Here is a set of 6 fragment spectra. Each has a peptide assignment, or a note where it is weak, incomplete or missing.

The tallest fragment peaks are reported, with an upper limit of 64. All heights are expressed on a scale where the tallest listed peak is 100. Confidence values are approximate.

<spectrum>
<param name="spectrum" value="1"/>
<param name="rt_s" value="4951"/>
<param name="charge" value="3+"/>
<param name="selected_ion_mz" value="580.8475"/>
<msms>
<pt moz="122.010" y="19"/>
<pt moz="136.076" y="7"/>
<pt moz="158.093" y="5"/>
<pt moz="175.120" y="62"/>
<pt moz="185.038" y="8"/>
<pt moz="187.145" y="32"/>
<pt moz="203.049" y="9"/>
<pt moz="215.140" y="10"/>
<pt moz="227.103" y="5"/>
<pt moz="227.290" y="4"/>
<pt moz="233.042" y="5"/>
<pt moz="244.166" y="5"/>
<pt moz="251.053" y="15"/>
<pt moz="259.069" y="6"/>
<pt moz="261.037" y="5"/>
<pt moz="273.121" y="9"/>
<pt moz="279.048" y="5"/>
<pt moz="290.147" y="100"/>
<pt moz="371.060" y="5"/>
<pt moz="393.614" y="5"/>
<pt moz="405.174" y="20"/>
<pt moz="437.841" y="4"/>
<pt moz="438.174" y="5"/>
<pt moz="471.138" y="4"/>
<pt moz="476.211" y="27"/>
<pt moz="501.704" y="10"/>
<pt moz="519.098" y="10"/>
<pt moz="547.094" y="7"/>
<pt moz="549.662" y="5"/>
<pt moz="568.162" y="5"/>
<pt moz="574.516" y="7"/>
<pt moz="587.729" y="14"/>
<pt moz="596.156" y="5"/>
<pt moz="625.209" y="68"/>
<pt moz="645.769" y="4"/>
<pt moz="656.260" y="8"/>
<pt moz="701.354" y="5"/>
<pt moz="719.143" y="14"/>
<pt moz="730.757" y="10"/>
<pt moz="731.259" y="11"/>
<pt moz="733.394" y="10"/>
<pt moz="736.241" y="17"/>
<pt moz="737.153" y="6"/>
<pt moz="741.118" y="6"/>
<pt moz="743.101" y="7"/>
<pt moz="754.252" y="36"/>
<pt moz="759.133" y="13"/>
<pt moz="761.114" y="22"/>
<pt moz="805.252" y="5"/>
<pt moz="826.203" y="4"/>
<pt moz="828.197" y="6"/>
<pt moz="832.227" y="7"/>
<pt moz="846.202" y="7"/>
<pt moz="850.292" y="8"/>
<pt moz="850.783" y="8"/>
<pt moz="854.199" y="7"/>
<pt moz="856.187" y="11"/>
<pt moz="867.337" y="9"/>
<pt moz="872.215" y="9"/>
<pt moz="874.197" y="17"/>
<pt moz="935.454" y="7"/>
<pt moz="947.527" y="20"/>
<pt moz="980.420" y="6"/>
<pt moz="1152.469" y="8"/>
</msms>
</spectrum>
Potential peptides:
#1 EC[Methylthio]C[Methylthio]HGDLLEC[Methylthio]ADDR + an aluminium ion in place of three protons (+23.958 Da) (site open) (confidence 90%)
Labelled peaks: 158.093 is y1-NH3 | 175.120 is y1 | 251.053 is internal-EC[Methylthio]-CO | 261.037 is internal-EC[Methylthio]-H2O | 273.121 is y2-NH3 | 279.048 is internal-EC[Methylthio] | 290.147 is y2 | 405.174 is y3 | 476.211 is y4 | 549.662 is b9-H2O++ | 625.209 is y5 | 736.241 is y6-H2O | 743.101 is b6-H2O | 754.252 is y6 | 761.114 is b6 | 846.202 is a7 | 856.187 is b7-H2O | 867.337 is y7 | 874.197 is b7 | 980.420 is y8 | 1152.469 is y10

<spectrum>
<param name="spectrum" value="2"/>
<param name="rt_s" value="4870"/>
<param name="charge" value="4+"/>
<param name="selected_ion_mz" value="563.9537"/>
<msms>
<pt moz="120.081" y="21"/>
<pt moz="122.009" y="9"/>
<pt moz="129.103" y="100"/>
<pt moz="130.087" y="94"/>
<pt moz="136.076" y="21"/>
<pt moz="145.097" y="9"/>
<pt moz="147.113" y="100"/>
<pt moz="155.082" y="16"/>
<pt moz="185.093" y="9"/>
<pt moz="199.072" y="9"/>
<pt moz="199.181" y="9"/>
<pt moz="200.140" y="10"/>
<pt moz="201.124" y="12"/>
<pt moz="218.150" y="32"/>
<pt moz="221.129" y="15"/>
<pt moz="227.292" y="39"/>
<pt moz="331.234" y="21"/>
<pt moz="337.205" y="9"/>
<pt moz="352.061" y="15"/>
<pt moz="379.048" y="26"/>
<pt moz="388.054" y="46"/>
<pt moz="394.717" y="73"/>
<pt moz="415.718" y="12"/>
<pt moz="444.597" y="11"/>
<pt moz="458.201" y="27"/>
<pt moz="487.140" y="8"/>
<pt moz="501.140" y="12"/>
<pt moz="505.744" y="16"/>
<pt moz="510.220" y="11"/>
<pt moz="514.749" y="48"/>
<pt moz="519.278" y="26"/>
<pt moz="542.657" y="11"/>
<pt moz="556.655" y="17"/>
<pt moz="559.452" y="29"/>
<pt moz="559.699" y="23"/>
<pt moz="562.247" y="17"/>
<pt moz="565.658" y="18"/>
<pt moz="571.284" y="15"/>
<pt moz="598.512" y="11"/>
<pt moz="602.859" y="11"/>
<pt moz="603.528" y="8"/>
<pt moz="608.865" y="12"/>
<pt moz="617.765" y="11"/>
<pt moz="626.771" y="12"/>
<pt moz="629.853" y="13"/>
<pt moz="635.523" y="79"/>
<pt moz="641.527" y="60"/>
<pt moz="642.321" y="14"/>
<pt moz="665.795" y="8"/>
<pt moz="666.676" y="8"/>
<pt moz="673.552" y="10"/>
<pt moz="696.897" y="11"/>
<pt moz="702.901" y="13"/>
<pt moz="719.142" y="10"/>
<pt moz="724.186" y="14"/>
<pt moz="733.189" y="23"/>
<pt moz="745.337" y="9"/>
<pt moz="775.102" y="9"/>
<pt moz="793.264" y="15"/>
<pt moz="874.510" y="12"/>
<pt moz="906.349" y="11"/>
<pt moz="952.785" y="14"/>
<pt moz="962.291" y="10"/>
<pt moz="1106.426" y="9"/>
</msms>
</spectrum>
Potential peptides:
#1 EC[Methylthio]C[Methylthio]HGDLLEC[Methylthio]ADDRADLAK plus a potassium ion in place of a proton (+37.956 Da), site not determined (confidence 90%)
Labelled peaks: 129.103 is y1-H2O | 130.087 is y1-NH3 | 147.113 is y1 | 200.140 is y2-H2O | 201.124 is y2-NH3 | 218.150 is y2 | 331.234 is y3 | 337.205 is y6++ | 379.048 is b6-H2O++ | 388.054 is b6++ | 394.717 is y7++ | 444.597 is b7++ | 458.201 is internal-ADDR | 501.140 is b8++ | 556.655 is b9-H2O++ | 559.452 is precursor-H2O++++ | 559.699 is precursor-NH3++++ | 562.247 is y10++ | 565.658 is b9++ | 617.765 is y11-H2O++ | 626.771 is y11++ | 641.527 is b16+++ | 666.676 is b11-H2O++ | 702.901 is b18+++ | 724.186 is b12-H2O++ | 733.189 is b12++ | 775.102 is b6 | 952.785 is b16-H2O++

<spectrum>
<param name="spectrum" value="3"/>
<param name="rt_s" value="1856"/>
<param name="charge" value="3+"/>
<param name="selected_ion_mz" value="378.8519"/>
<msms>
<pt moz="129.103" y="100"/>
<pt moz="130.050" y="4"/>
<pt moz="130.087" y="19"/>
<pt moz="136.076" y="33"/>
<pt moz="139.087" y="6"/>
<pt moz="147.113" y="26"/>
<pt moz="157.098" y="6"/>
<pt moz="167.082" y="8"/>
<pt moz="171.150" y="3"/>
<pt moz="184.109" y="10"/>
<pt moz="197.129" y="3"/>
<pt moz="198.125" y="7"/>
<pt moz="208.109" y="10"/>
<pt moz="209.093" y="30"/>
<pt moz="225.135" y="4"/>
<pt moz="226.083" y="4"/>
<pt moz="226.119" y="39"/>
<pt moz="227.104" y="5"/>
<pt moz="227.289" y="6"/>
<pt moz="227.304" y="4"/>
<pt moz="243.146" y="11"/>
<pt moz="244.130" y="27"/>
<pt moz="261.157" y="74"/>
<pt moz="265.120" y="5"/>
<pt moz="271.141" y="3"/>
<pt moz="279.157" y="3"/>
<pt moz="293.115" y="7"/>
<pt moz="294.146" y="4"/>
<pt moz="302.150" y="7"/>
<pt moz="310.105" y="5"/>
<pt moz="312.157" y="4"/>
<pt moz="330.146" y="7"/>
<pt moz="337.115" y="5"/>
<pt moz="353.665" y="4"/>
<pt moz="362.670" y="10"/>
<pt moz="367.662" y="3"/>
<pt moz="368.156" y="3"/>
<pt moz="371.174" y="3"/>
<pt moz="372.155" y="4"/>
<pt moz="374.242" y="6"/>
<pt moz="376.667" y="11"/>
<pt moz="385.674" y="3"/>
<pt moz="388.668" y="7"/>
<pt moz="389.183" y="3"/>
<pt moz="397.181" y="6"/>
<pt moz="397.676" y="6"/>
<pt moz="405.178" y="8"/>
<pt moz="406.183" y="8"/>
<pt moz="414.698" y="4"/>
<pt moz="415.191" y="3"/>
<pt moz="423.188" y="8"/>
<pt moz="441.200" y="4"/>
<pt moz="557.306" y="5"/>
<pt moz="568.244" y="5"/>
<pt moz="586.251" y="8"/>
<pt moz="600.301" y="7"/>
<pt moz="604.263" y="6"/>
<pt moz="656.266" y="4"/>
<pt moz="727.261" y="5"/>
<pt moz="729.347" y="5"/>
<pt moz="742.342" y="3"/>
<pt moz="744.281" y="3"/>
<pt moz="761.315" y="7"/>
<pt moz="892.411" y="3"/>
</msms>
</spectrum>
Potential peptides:
#1 NKYED[Dehydrated]EINK (confidence 40%)
#2 NKYEDE[Dehydrated]INK (confidence 40%)
#3 NKYE[Dehydrated]DEINK (confidence 10%)
Labelled peaks (first sequence): 129.103 is y1-H2O | 130.087 is y1-NH3 | 136.076 is imm Y | 147.113 is y1 | 225.135 is b2-H2O | 226.119 is b2-NH3 | 243.146 is b2 | 244.130 is y2-NH3 | 261.157 is y2 | 265.120 is internal-YE-CO | 293.115 is internal-YE | 372.155 is b6-H2O++ | 374.242 is y3 | 389.183 is b3-NH3 | 600.301 is y5 | 729.347 is y6 | 744.281 is b6-NH3 | 761.315 is b6 | 892.411 is y7

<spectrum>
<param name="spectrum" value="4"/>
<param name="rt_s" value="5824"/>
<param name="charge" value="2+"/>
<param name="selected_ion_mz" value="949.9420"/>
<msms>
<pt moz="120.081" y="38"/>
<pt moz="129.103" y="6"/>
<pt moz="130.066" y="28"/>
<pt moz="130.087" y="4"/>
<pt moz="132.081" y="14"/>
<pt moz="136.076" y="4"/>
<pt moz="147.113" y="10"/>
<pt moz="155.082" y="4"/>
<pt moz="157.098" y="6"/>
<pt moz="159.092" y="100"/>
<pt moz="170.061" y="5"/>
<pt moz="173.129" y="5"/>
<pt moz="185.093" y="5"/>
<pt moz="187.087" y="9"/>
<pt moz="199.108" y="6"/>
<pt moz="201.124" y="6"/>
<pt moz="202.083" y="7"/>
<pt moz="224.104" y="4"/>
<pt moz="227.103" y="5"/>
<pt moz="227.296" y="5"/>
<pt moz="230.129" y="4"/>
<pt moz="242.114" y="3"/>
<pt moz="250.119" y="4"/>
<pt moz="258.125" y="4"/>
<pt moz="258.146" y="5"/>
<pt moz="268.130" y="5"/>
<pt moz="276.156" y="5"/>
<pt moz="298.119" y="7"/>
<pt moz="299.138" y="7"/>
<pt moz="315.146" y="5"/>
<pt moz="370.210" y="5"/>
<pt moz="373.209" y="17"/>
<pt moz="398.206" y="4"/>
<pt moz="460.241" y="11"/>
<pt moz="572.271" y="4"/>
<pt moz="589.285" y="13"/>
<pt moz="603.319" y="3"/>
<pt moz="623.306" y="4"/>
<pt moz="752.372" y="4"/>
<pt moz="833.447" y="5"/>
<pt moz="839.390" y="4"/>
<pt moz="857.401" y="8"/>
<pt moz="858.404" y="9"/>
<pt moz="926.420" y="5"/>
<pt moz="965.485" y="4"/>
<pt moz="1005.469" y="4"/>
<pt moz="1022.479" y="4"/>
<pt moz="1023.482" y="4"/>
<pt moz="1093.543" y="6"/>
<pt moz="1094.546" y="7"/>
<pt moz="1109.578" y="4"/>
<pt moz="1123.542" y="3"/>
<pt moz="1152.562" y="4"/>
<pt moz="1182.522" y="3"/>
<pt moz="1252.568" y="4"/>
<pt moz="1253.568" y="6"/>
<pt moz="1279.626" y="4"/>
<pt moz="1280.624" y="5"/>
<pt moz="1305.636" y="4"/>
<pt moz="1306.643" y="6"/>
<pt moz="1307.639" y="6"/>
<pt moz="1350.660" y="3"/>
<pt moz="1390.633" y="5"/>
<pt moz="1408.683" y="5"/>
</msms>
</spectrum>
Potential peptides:
#1 LFTFHADIC[Trioxidation]TLPDTEK (confidence 35%)
#2 another sequence or form (confidence 65%)
Labelled peaks: 120.081 is imm F | 129.103 is y1-H2O | 130.087 is y1-NH3 | 147.113 is y1 | 258.146 is y2-H2O | 276.156 is y2 | 589.285 is y5 | 1182.522 is y10 | 1253.568 is y11

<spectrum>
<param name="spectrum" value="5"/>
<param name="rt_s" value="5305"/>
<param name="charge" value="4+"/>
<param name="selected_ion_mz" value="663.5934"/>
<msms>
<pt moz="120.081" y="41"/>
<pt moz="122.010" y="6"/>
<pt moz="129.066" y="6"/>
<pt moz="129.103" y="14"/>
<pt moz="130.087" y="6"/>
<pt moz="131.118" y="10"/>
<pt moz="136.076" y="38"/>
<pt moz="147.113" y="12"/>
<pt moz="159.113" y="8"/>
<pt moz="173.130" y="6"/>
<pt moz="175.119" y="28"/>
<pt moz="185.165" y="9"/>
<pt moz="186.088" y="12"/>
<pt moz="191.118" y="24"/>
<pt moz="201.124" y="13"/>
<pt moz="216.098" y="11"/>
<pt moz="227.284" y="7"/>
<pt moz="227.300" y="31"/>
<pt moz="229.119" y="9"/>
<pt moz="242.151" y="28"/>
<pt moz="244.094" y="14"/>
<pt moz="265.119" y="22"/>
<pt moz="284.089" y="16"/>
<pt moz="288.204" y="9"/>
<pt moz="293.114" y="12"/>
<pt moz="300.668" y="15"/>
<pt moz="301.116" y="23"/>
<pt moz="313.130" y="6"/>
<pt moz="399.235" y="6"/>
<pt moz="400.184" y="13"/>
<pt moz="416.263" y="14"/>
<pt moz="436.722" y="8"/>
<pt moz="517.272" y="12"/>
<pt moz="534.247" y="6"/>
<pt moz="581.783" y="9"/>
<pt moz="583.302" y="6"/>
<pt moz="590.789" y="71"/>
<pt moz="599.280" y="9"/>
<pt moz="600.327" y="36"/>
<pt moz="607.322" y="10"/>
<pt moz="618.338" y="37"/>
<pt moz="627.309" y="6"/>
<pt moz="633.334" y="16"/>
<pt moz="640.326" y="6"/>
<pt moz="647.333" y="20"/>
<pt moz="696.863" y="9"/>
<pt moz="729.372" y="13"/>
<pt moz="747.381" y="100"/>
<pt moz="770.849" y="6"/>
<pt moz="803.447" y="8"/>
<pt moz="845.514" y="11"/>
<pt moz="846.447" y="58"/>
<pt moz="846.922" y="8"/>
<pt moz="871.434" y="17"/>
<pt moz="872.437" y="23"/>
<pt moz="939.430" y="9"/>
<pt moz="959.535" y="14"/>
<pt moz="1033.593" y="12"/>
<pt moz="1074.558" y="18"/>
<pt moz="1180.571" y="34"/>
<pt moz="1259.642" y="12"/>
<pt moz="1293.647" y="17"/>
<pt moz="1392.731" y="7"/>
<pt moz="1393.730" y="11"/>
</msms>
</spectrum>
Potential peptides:
#1 LQVEHPVTEM[Oxidation]IVGQDLVEW[Oxidation]QIR (confidence 90%)
Labelled peaks: 173.130 is internal-VT-CO | 175.119 is y1 | 186.088 is internal-GQ | 201.124 is internal-VT | 216.098 is internal-QD-CO | 229.119 is internal-VE | 242.151 is b2 | 244.094 is internal-QD | 288.204 is y2 | 301.116 is internal-GQD | 399.235 is y3-NH3 | 400.184 is internal-VGQD | 416.263 is y3 | 517.272 is b9++ | 581.783 is b10-H2O++ | 590.789 is b10++ | 600.327 is y4-H2O | 607.322 is b5 | 618.338 is y4 | 647.333 is b11++ | 696.863 is b12++ | 729.372 is y5-H2O | 747.381 is y5 | 803.447 is b7 | 846.447 is y6 | 846.922 is b15++ | 959.535 is y7 | 1074.558 is y8 | 1180.571 is b10 | 1259.642 is y10 | 1293.647 is b11 | 1392.731 is b12 | 1393.730 is b12 isotope

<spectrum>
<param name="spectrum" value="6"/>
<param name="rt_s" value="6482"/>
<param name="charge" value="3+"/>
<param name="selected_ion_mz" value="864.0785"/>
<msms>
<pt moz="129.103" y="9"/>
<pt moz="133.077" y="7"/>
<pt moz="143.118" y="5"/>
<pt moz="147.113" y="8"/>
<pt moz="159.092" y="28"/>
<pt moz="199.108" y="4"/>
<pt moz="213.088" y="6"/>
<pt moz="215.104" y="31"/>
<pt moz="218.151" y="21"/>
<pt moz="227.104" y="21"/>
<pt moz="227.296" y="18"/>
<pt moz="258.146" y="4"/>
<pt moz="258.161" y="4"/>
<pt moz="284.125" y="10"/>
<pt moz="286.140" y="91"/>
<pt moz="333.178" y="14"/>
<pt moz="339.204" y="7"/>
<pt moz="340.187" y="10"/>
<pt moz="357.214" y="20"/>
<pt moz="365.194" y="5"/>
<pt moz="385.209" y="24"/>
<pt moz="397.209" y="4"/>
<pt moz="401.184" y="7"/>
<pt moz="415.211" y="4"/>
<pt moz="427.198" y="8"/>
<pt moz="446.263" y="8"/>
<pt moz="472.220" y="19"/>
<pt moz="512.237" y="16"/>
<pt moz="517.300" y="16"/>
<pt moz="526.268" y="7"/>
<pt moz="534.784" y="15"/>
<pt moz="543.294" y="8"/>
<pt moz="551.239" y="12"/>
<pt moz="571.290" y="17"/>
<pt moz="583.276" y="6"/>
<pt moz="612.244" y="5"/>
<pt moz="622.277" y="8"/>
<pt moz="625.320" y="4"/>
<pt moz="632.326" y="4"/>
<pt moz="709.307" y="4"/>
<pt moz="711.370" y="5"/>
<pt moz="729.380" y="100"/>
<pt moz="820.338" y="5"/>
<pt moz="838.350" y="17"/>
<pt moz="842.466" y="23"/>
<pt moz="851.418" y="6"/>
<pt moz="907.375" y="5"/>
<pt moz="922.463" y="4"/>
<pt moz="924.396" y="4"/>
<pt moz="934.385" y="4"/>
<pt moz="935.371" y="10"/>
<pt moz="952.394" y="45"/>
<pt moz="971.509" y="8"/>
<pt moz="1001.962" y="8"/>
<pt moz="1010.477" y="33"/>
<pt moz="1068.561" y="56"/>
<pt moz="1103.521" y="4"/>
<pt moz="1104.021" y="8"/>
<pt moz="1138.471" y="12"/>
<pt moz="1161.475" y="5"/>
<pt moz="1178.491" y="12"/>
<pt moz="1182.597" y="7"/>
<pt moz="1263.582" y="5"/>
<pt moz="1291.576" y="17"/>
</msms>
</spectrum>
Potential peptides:
#1 VDAVWP[Oxidation]GWGHASENPELPDALDAK (confidence 35%)
#2 VDAVWPGW[Oxidation]GHASENPELPDALDAK (confidence 20%)
#3 VDAVWPGWGH[Oxidation]ASENPELPDALDAK (confidence 15%)
#4 another sequence or form (confidence 30%)
Labelled peaks (first sequence): 129.103 is y1-H2O | 147.113 is y1 | 159.092 is imm W | 199.108 is internal-PE-CO | 213.088 is internal-PD | 215.104 is b2 | 218.151 is y2 | 227.104 is internal-PE | 258.146 is a3 | 284.125 is internal-PDA | 286.140 is b3 | 333.178 is y3 | 340.187 is internal-PEL | 357.214 is a4 | 365.194 is y7++ | 385.209 is b4 | 397.209 is internal-LPDA | 446.263 is y4 | 472.220 is internal-DAVW | 512.237 is internal-PDALD | 517.300 is y5 | 526.268 is y10-NH3++ | 534.784 is y10++ | 543.294 is a5 | 551.239 is internal-P[Oxidation]GWGH | 571.290 is b5 | 583.276 is internal-PDALDA | 622.277 is internal-P[Oxidation]GWGHA | 632.326 is y6 | 711.370 is y7-H2O | 729.380 is y7 | 842.466 is y8 | 971.509 is y9 | 1001.962 is y19-NH3++ | 1010.477 is y19++ | 1068.561 is y10 | 1103.521 is y20++ | 1104.021 is y20++ isotope | 1182.597 is y11

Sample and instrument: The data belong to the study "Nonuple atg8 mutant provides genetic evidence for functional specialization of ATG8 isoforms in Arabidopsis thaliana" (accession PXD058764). Sample: Arabidopsis thaliana. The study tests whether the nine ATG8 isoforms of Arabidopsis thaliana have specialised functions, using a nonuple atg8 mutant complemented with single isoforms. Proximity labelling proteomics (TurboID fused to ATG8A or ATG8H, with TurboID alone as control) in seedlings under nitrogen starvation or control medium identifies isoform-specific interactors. Conditions of this sample: strain: Col-0; material: seedlings, 7-day-old; extract: streptavidin pull-down of biotinylated proteins, on-bead trypsin digest. Protein cleavage by trypsin. Fragmentation by HCD; spectra measured on Orbitrap Exploris 480.